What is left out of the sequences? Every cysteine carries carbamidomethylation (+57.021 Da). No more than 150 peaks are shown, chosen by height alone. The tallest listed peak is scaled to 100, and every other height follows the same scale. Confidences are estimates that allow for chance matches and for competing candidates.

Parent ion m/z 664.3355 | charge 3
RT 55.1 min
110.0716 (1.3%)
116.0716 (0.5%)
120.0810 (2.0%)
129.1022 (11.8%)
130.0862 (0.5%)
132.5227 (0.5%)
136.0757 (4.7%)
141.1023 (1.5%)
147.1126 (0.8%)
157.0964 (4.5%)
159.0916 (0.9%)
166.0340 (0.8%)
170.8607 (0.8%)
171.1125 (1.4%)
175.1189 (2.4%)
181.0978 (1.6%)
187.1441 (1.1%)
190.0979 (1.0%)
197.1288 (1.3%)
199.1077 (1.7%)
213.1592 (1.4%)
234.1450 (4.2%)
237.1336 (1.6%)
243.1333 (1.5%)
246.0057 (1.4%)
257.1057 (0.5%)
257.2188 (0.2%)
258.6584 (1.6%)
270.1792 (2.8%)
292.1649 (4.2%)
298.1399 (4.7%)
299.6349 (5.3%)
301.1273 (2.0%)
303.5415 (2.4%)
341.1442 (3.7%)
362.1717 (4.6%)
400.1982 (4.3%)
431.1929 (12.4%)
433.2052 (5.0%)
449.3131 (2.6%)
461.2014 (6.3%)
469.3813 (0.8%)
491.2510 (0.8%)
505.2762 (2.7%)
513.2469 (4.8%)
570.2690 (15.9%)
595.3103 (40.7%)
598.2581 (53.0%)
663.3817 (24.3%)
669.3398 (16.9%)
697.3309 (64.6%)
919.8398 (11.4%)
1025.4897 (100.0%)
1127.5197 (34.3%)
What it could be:
1. GVLPAEYHVPAFDPTYKS, 90%
Mods: none
Chemical formula: C94H135N21O27
Theoretical neutral mass: 1989.9836 Da
Error: +0.5 ppm
Explained intensity: 68%
Cleavages seen: 6 of 17
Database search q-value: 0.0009
Organism: Chlamydomonas reinhardtii
Stretches of unproven order: G1-V2, P4-V9, P10-D13, P14-T15, K17-S18
Ions assigned:
m/z 110.0716: imm(H)
m/z 120.0810: imm(F)
m/z 129.1022: a2+
m/z 136.0757: imm(Y)
m/z 157.0964: b2+
m/z 190.0979: y3-H2O++
m/z 199.1077: y3++
m/z 234.1450: y2+
m/z 270.1792: b3+
m/z 298.1399: int(PAE)
m/z 362.1717: int(PTY)
m/z 400.1982: int(YHV)
m/z 431.1929: int(PAFD)
m/z 461.2014: int(PAEY)
m/z 513.2469: y9++
m/z 595.3103: y5+
m/z 598.2581: int(PAEYH)
m/z 697.3309: int(PAEYHV)
m/z 1025.4897: y9+

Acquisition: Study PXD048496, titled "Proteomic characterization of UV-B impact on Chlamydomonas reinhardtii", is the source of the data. Source species: Chlamydomonas reinhardtii. Sample details: material: cells, membrane-enriched pellet; treatment: control (UV-B blocked); time: 16 h; medium: High Salt Medium. Cleaved with trypsin. Data were collected on Q Exactive HF.